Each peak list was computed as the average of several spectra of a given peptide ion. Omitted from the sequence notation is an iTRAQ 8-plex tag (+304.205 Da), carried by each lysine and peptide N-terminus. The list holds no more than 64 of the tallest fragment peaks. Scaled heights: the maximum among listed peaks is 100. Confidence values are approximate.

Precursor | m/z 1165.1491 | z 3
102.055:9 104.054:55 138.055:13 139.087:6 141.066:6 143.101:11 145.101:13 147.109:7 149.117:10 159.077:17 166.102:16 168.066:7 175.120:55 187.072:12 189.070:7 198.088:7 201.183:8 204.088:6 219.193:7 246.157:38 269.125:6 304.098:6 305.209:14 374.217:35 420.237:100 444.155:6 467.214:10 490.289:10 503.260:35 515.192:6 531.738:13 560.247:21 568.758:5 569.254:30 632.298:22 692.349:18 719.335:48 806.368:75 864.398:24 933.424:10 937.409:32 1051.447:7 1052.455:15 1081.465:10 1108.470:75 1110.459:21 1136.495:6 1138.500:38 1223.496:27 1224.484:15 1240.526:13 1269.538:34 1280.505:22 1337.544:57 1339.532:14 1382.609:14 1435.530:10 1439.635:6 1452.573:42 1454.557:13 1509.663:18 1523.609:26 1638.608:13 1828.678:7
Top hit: N[+0.9840]ASNDGSEGMLGAGTGMDAN[+0.9840]GGN[+0.9840]GNMSSEEQAR [fair]; NASN[+0.9840]DGSEGMLGAGTGMDAN[+0.9840]GGN[+0.9840]GNMSSEEQAR [speculative]
Positional isomers that this scan does not fully resolve.
Protein's organism: Escherichia coli
What each peak is, assuming the first: 175.120 [y1 +R], 246.157 [y2 +A], 374.217 [y3 +Q], 503.260 [y4 +E], 632.298 [y5 +E], 719.335 [y6 +S], 806.368 [y7 +S], 937.409 [y8 +M], 1051.447 [y9 +N], 1108.470 [y10 +G], 1223.496 [y11 +N[+0.9840]], 1280.505 [y12 +G], 1337.544 [y13 +G], 1452.573 [y14 +N[+0.9840]], 1523.609 [y15 +A], 1638.608 [y16 +D], 420.237 [b1 +N[+0.9840]], 692.349 [b4 +ASN], 864.398 [b6 +DG], 1509.663 [b13], 1435.530 [y14-NH3], 933.424 [b7-H2O], 141.066 [internal AS-H2O], 159.077 [internal AS], 187.072 [internal EG], 189.070 [internal GM], 304.098 [internal GMD], 102.055 [Imm-E], 104.054 [Imm-M], 305.209 [intact tag], 1224.484 [y11 isotope]

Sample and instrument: The specimen is from Escherichia coli. Dissociation method: HCD.